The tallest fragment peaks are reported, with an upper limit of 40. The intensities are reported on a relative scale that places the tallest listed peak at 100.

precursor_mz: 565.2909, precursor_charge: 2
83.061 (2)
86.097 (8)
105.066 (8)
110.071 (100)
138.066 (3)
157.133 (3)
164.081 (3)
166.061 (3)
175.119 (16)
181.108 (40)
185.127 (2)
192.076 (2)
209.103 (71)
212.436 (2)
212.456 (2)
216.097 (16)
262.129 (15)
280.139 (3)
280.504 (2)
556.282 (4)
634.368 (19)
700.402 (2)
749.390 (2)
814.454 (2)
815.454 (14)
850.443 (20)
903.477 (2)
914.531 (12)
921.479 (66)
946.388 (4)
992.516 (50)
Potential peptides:
1. HAATDQFALR (0.99)
PTMs: none
Precursor mass error: -0.3 ppm
Measured neutral mass: 1128.567 Da
Residues whose order the peaks leave open: Q6-L9
Peak labels: 175.119 y1, 634.368 y5, 749.390 y6, 850.443 y7, 921.479 y8, 992.516 y9, 209.103 b2, 280.139 b3, 903.477 y8-H2O, 262.129 b3-H2O, 181.108 a2, 556.282 parent-H2O^2, 157.133 AL-CO internal, 185.127 AL internal, 86.097 immonium L/I, 110.071 immonium H

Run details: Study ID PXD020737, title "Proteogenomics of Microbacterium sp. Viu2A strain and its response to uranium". The analysed material came from Microbacterium sp. Proteins were subjected to digestion with trypsin. The instrument in this experiment was Q Exactive HF.